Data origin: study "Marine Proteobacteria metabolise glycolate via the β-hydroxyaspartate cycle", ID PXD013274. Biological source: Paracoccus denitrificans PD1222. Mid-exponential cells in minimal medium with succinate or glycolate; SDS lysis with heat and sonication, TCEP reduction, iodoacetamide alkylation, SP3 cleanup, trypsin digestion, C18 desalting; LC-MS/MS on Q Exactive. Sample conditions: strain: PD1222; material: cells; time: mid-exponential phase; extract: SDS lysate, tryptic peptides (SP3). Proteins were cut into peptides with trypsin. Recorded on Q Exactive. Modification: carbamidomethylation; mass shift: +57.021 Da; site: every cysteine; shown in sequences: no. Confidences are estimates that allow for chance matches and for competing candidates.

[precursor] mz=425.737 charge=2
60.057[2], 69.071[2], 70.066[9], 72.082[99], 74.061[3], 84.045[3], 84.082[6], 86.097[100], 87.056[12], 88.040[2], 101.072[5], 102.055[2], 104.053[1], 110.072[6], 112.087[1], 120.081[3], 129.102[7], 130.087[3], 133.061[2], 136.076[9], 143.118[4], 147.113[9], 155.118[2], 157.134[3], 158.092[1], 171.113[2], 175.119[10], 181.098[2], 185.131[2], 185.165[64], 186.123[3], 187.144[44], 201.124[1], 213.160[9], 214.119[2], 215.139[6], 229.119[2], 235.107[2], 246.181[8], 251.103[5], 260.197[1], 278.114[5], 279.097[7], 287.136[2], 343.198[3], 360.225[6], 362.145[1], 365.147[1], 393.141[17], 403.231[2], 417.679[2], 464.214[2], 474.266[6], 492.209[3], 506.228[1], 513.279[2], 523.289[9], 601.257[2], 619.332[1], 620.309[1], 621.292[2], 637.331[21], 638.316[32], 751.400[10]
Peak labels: 147.113 y1 +K | 246.181 y2 +V | 360.225 y3 +N | 523.289 y4 +Y | 638.316 y5 +D | 751.400 y6 +I | 213.160 b2 +VI | 129.102 y1-H2O | 130.087 y1-NH3 | 343.198 y3-NH3 | 620.309 y5-H2O | 621.292 y5-NH3 | 185.165 a2 | 186.123 internal NV-CO | 201.124 internal ID-CO | 214.119 internal NV | 229.119 internal ID | 251.103 internal DY-CO | 278.114 internal YN | 279.097 internal DY | 393.141 internal DYN | 492.209 internal DYNV | 506.228 internal IDYN | 72.082 imm(V) | 84.082 imm(K-NH3) | 86.097 imm(L/I) | 87.056 imm(N) | 88.040 imm(D) | 136.076 imm(Y)
ID: VIDYNVK
Probability: 99%
Mods: none
Calculated mass: 849.4596 Da
Explained intensity: 73%
Order not fixed by the main ion series: none